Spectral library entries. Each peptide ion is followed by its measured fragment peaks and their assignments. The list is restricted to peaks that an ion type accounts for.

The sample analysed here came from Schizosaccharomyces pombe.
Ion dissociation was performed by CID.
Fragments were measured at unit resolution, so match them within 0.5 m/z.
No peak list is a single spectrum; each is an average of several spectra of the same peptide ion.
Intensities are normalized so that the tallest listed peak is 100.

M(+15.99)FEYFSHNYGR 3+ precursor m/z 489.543
	267.10 ... 23 <a2>
	295.10 ... 13 <b2>
	424.30 ... 16 <b3>
	479.90 ... 35 <b7^2+>
	509.30 ... 16 <y4>
	522.40 ... 99 <y8^2+>
	578.00 ... 43 <y9-H2O^2+>
	586.70 ... 100 <y9^2+>
	660.50 ... 49 <y10^2+>
	733.40 ... 8 <y6>
Certainty: 0.99

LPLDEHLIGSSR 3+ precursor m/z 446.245
	183.10 ... 3 <a2>
	211.20 ... 3 <b2>
	353.40 ... 6 <b6^2+>
	385.30 ... 2 <y7^2+>
	406.30 ... 25 <y4>
	407.30 ... 3 <y4 isotope>
	408.70 ... 100 <y11^3+>
	439.30 ... 9 <b4>
	440.10 ... 3 <b4 isotope>
	466.50 ... 5 <b8^2+>
	507.50 ... 10 <y9^2+>
	519.30 ... 20 <y5>
	520.30 ... 4 <y5 isotope>
	564.00 ... 51 <y10^2+>
	612.50 ... 54 <y11^2+>
	632.40 ... 5 <y6>
	633.50 ... 2 <y6 isotope>
	705.40 ... 11 <b6>
	706.40 ... 4 <b6 isotope>
	818.40 ... 4 <b7>
	819.50 ... 1 <b7 isotope>
Certainty: 0.99

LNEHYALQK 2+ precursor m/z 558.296
	228.10 ... 16 <b2>
	380.30 ... 27 <y6^2+>
	388.30 ... 17 <y3>
	459.30 ... 60 <y4>
	476.20 ... 14 <b4-H2O>
	501.70 ... 64 <y8^2+>
	622.40 ... 84 <y5>
	623.30 ... 28 <y5 isotope>
	657.30 ... 33 <b5>
	658.40 ... 17 <b5 isotope>
	742.40 ... 13 <y6-NH3>
	759.40 ... 100 <y6>
	760.50 ... 37 <y6 isotope>
	841.30 ... 46 <b7>
	842.30 ... 13 <b7 isotope>
	888.50 ... 59 <y7>
	889.40 ... 33 <y7 isotope>
	969.40 ... 51 <b8>
	970.50 ... 37 <b8 isotope>
Certainty: 0.99

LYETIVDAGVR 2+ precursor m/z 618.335
	249.20 ... 9 <a2>
	274.10 ... 4 <y2>
	277.20 ... 10 <b2>
	331.30 ... 9 <y3>
	385.30 ... 4 <y4-NH3>
	402.30 ... 100 <y4>
	403.30 ... 15 <y4 isotope>
	406.20 ... 6 <b3>
	507.40 ... 9 <b4>
	517.30 ... 27 <y5>
	602.40 ... 41 <b5-H2O>
	603.30 ... 10 <b5-H2O isotope>
	609.30 ... 69 <precursor-H2O^2+>
	719.40 ... 12 <b6>
	729.50 ... 15 <y7>
	830.50 ... 25 <y8>
	834.60 ... 6 <b7>
	905.50 ... 6 <b8>
	959.60 ... 37 <y9>
	962.60 ... 6 <b9>
	1061.50 ... 8 <b10>
Certainty: 0.99

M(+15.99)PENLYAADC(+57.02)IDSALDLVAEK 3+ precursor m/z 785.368
	347.20 ... 28 <y3>
	446.30 ... 17 <y4>
	559.40 ... 12 <y5>
	591.30 ... 8 <b10^2+>
	601.30 ... 12 <b5>
	647.70 ... 10 <b11^2+>
	674.30 ... 33 <y6>
	705.40 ... 6 <b12^2+>
	748.80 ... 21 <b13^2+>
	764.30 ... 38 <b6>
	765.40 ... 17 <b6 isotope>
	835.40 ... 20 <b7>
	841.10 ... 21 <b15^2+>
	858.60 ... 11 <y8>
	898.40 ... 19 <b16^2+>
	906.30 ... 30 <b8>
	907.40 ... 10 <b8 isotope>
	945.50 ... 15 <y9>
	946.40 ... 7 <y9 isotope>
	954.80 ... 57 <b17^2+>
	995.50 ... 9 <b18-H2O^2+>
	1004.30 ... 100 <b18^2+ or b9-NH3>
	1021.30 ... 15 <b9>
	1040.10 ... 29 <b19^2+>
	1060.50 ... 34 <y10>
	1061.40 ... 9 <y10 isotope>
	1104.50 ... 18 <b20^2+ or y20^2+>
	1181.40 ... 10 <b10>
	1294.50 ... 6 <b11>
Certainty: 0.99